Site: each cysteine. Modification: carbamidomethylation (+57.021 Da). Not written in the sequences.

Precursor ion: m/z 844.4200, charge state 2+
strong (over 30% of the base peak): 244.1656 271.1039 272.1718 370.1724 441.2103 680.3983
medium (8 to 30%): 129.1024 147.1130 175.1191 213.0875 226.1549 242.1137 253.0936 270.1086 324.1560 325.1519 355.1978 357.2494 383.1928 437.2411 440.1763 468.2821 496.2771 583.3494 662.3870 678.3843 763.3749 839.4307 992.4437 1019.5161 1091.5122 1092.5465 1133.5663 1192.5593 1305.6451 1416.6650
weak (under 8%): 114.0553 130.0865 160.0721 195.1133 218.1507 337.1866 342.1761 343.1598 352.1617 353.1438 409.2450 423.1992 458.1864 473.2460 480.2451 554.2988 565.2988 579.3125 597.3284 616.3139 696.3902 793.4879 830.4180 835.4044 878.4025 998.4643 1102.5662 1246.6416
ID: PDGLITVNDFTQN[Deamidated]PR, probability 50%; or PDGIITVNDFTQN[Deamidated]PR, probability 50%
Explained peaks, assuming the first: y1 at 175.1191, y2 at 272.1718, y6 at 763.3749, y7 at 878.4025, y8 at 992.4437, y9 at 1091.5122, y10 at 1192.5593, y11 at 1305.6451, b2 at 213.0875, b3 at 270.1086, b4 at 383.1928, b5 at 496.2771, b6 at 597.3284, b7 at 696.3902, b13 at 1416.6650, y3-17 at 370.1724, b6-18 at 579.3125, b7-18 at 678.3843, a3 at 242.1137, a4 at 355.1978, a5 at 468.2821

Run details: Sample origin: Homo sapiens. Fragment ions were generated by HCD.